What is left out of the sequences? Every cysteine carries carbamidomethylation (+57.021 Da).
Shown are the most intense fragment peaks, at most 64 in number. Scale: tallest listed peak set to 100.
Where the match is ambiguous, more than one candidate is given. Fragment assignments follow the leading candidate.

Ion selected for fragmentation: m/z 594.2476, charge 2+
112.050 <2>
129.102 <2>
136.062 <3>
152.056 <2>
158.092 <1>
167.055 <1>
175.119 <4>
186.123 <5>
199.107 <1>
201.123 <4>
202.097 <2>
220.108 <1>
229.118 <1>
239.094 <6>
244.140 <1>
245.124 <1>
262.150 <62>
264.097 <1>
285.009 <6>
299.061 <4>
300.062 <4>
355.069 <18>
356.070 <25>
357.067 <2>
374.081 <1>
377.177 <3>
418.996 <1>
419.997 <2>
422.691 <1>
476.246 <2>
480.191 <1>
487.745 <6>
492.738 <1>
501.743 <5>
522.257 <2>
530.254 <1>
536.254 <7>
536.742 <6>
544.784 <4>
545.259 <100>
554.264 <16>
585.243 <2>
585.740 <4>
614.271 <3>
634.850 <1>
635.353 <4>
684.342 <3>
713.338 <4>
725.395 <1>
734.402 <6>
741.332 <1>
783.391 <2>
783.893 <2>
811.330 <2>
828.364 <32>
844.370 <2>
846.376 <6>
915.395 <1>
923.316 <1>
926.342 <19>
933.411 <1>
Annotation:
| m/z | ion |
|---|---|
| 175.119 | y1 |
| 262.150 | y2 |
| 377.177 | y3 |
| 476.246 | y4 |
| 480.191 | y7 2+ |
| 229.118 | b2 |
| 926.342 | b7 |
| 158.092 | y1-NH3 |
| 244.140 | y2-H2O |
| 245.124 | y2-NH3 |
| 487.745 | y8-H3PO4 2+ |
| 614.271 | b5-H3PO4 |
| 713.338 | b6-H3PO4 |
| 828.364 | b7-H3PO4 |
| 915.395 | b8-H3PO4 |
| 201.123 | a2 |
| 585.243 | prec-H2O 2+ |
Proposed peptide: DICRS[Phospho]VDSR (prob. 99%)
Modified residues: phosphorylation on S5; Molecular formula: C42H75N16O20PS; Calculated monoisotopic mass: 1186.4802 Da; Cleavages seen: 5 of 8; Measured neutral mass: 1186.481 Da

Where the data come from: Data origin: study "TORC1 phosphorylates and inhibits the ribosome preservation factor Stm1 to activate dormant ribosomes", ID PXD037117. Species listed for the study: Saccharomyces cerevisiae and Homo sapiens. Sample details: extract: phosphopeptides (Fe(III)-IMAC enrichment). The peptides were measured on Orbitrap Fusion Lumos.